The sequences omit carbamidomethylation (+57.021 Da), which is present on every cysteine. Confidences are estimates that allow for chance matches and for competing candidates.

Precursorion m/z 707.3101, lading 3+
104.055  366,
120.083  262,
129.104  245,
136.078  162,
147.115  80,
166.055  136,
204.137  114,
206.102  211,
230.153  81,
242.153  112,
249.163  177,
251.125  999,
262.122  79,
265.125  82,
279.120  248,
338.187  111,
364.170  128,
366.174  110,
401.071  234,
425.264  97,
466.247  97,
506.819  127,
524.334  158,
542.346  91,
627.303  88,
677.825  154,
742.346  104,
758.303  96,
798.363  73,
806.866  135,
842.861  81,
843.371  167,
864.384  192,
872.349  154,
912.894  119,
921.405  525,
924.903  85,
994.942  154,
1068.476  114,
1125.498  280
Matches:
1) MFNDEETKGPVNCSFCGK | 0.99
Molecular formula: C88H134N24O31S3; Calculated mass: 2118.8809 Da; Precursor error: +13.0 ppm; Intensity explained: 68%; Bonds covered: 14 of 17
Assignments: y1 (147.115), y2 (204.137), y3 (364.170), y6 (758.303), y7 (872.349), y9 (1068.476), y10 (1125.498), y11^2+ (627.303), y12^2+ (677.825), y13^2+ (742.346), y14^2+ (806.866), y15^2+ (864.384), y16^2+ (921.405), y17^2+ (994.942), b2 (279.120), y1-H2O (129.104), y14-NH3^2+ (798.363), y16-NH3^2+ (912.894), a2 (251.125), internal TK (230.153), internal FN (262.122), imm M (104.055), imm F (120.083)

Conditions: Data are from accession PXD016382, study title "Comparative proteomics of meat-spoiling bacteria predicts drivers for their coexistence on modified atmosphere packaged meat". Digest: trypsin. Tandem mass spectra were obtained on Q Exactive HF-X by means of HCD fragmentation.